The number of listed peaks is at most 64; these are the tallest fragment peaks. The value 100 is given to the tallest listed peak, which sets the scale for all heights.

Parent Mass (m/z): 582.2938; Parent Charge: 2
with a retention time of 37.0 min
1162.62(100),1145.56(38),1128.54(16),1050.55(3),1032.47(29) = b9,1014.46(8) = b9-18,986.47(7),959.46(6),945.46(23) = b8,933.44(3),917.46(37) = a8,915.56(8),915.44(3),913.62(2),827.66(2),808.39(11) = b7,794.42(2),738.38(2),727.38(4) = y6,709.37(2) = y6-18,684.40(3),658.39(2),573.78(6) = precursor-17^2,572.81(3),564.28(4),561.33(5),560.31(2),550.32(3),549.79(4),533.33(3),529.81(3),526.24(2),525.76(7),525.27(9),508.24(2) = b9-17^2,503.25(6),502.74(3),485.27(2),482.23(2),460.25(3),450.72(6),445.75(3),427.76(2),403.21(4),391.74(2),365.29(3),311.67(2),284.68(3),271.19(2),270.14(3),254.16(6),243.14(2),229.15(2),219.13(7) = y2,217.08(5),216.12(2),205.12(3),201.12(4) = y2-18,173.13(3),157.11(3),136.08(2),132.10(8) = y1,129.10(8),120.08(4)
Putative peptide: (-17.03)-QPDLTRNHSL
Estimated probability: 90%
Alternative assignments: none
Formula: C49H78N16O17 | Calculated mass: 1162.5731 Da | Intensity explained: 30% | Cleavages seen: 4 of 9 | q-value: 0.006 | Species: Homo sapiens | Order taken from the database: Q1-L4, T5-N7

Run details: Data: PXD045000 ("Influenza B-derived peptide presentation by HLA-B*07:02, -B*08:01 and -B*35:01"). The sample under study is from Homo sapiens. Sample details: strain: C1R.B*07:02; material: B-lymphoblastoid cells; genotype: transfected with HLA-B*07:02; treatment: uninfected; extract: HLA class I peptides immunopurified with W6/32 antibody; fraction: pool 1. Peptides analyzed as is, no protease digest. The instrument was Q Exactive.